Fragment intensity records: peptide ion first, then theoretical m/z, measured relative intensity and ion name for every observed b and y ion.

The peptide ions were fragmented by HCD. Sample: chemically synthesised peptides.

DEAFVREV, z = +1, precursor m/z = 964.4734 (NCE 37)
245.077: I = 69 "b2"
316.114: I = 100 "b3"
403.230: I = 7 "y3"
463.182: I = 19 "b4"
502.298: I = 4 "y4"
562.251: I = 4 "b5"
718.352: I = 10 "b6"
720.404: I = 22 "y6"
847.394: I = 4 "b7"
849.446: I = 32 "y7"

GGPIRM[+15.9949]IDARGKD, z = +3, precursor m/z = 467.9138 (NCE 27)
115.050: I = 8 "b2"
134.045: I = 12 "y1"
212.103: I = 4 "b3"
273.653: I = 100 "y5++"
314.665: I = 3 "b6++"
331.167: I = 2 "y6++"
371.207: I = 1 "b7++"
428.721: I = 2 "b8++"
481.288: I = 1 "b5"
539.277: I = 12 "y9++"
542.290: I = 1 "b10++"
546.299: I = 9 "y5"
595.819: I = 12 "y10++"
628.324: I = 2 "b6"
634.848: I = 14 "b12++"
644.346: I = 32 "y11++"
661.326: I = 11 "y6"
672.856: I = 1 "y12++"
774.410: I = 2 "y7"
856.435: I = 23 "b8"

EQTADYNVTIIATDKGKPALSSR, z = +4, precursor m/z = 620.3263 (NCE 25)
258.108: I = 18 "b2"
315.194: I = 1 "y9+++"
315.682: I = 17 "y6++"
349.183: I = 3 "y3"
359.156: I = 3 "b3"
448.593: I = 8 "y13+++"
472.288: I = 9 "y9++"
486.288: I = 4 "y14+++"
519.970: I = 17 "y15+++"
529.801: I = 3 "y10++"
533.304: I = 3 "y5"
552.993: I = 9 "y16+++"
580.325: I = 14 "y11++"
591.007: I = 24 "y17+++"
615.844: I = 40 "y12++"
630.357: I = 18 "y6"
645.362: I = 54 "y18+++"
672.386: I = 65 "y13++"
683.704: I = 94 "y19+++"
707.383: I = 64 "y20+++"
708.284: I = 1 "b6"
728.928: I = 37 "y14++"
741.066: I = 85 "y21+++"
779.452: I = 100 "y15++"
815.473: I = 1 "y8"
822.326: I = 6 "b7"
828.986: I = 22 "y16++"
886.007: I = 26 "y17++"
921.395: I = 3 "b8"
967.539: I = 12 "y18++"
1022.443: I = 3 "b9"
1025.052: I = 21 "y19++"
1060.571: I = 1 "y20++"
1135.527: I = 1 "b10"

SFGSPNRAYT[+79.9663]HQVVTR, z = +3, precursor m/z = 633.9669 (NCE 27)
175.119: I = 4 "y1"
235.108: I = 20 "b2"
292.129: I = 7 "b3"
370.214: I = 8 "y6++"
375.235: I = 5 "y3"
379.161: I = 5 "b4"
474.303: I = 10 "y4"
602.362: I = 13 "y5"
713.799: I = 4 "b12++"
739.421: I = 3 "y6"
761.370: I = 35 "y12++"
763.333: I = 6 "b13++"
804.886: I = 12 "y13++"
833.396: I = 100 "y14++"
980.458: I = 3 "b9"

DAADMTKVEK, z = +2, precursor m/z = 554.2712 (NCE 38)
147.113: I = 16 "y1"
187.071: I = 100 "b2"
258.108: I = 14 "b3"
276.155: I = 11 "y2"
368.207: I = 6 "y6++"
373.135: I = 11 "b4"
375.224: I = 17 "y3"
425.721: I = 6 "y7++"
461.239: I = 7 "y8++"
496.758: I = 2 "y9++"
503.319: I = 15 "y4"
504.176: I = 2 "b5"
604.366: I = 24 "y5"
605.224: I = 2 "b6"
735.407: I = 24 "y6"
850.434: I = 28 "y7"
921.471: I = 20 "y8"
961.430: I = 1 "b9"

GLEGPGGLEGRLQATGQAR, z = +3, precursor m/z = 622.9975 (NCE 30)
171.113: I = 17 "b2"
175.119: I = 4 "y1"
300.155: I = 5 "b3"
357.177: I = 3 "b4"
529.297: I = 17 "y10++"
532.284: I = 3 "y5"
593.818: I = 23 "y11++"
603.321: I = 4 "y6"
650.360: I = 17 "y12++"
668.354: I = 12 "b14++"
678.871: I = 28 "y13++"
707.381: I = 35 "y14++"
731.379: I = 2 "y7"
747.389: I = 4 "b16++"
755.908: I = 81 "y15++"
784.419: I = 100 "y16++"
844.464: I = 1 "y8"
848.940: I = 54 "y17++"

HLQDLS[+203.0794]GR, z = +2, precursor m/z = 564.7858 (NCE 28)
175.119: I = 1 "y1"
251.150: I = 91 "b2"
379.209: I = 5 "b3"
494.236: I = 11 "b4"
522.252: I = 3 "y3"
607.320: I = 3 "b5"
635.336: I = 19 "y4"
750.363: I = 17 "y5"
878.421: I = 100 "y6"
991.505: I = 39 "y7"

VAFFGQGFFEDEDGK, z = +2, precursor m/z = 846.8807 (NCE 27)
147.113: I = 3 "y1"
171.113: I = 25 "b2"
204.134: I = 14 "y2"
318.181: I = 62 "b3"
319.161: I = 9 "y3"
448.204: I = 9 "y4"
465.250: I = 8 "b4"
522.271: I = 5 "b5"
563.231: I = 19 "y5"
586.249: I = 4 "y10++"
614.759: I = 5 "y11++"
650.330: I = 9 "b6"
688.294: I = 23 "y12++"
692.273: I = 18 "y6"
707.351: I = 4 "b7"
761.828: I = 42 "y13++"
797.346: I = 6 "y14++"
839.342: I = 42 "y7"
854.420: I = 5 "b8"
986.410: I = 23 "y8"
1001.488: I = 1 "b9"
1043.432: I = 87 "y9"
1171.490: I = 19 "y10"
1228.512: I = 100 "y11"
1375.580: I = 31 "y12"
1522.649: I = 6 "y13"

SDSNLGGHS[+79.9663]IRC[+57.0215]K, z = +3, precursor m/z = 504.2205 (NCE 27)
147.113: I = 5 "y1"
203.066: I = 55 "b2"
288.668: I = 4 "y4++"
290.098: I = 6 "b3"
307.143: I = 4 "y2"
404.141: I = 6 "b4"
440.697: I = 3 "y6++"
463.245: I = 5 "y3"
469.207: I = 7 "y7++"
497.718: I = 56 "y8++"
517.225: I = 7 "b5"
554.260: I = 30 "y9++"
576.329: I = 4 "y4"
611.282: I = 18 "y10++"
654.798: I = 100 "y11++"
712.311: I = 19 "y12++"
743.327: I = 3 "y5"
937.407: I = 2 "y7"
994.429: I = 3 "y8"

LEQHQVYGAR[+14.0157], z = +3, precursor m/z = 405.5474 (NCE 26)
189.135: I = 13 "y1"
240.632: I = 8 "y4++"
243.134: I = 20 "b2"
254.629: I = 1 "b4++"
260.172: I = 4 "y2"
290.166: I = 2 "y5++"
317.193: I = 62 "y3"
318.659: I = 12 "b5++"
354.195: I = 32 "y6++"
368.193: I = 2 "b6++"
371.193: I = 2 "b3"
422.725: I = 62 "y7++"
478.235: I = 68 "b8++"
480.257: I = 100 "y4"
486.754: I = 10 "y8++"
508.251: I = 5 "b4"
551.275: I = 48 "y9++"
579.325: I = 41 "y5"
636.310: I = 12 "b5"
707.383: I = 42 "y6"
735.378: I = 8 "b6"
844.442: I = 10 "y7"

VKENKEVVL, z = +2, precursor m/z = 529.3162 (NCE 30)
132.102: I = 39 "y1"
228.171: I = 36 "b2"
231.170: I = 51 "y2"
357.213: I = 14 "b3"
364.701: I = 11 "b6++"
414.235: I = 73 "b7++"
463.769: I = 100 "b8++"
471.256: I = 12 "b4"
479.782: I = 63 "y8++"
599.351: I = 8 "b5"
701.419: I = 10 "y6"
728.394: I = 18 "b6"
827.462: I = 89 "b7"
830.462: I = 58 "y7"
926.531: I = 27 "b8"
958.557: I = 10 "y8"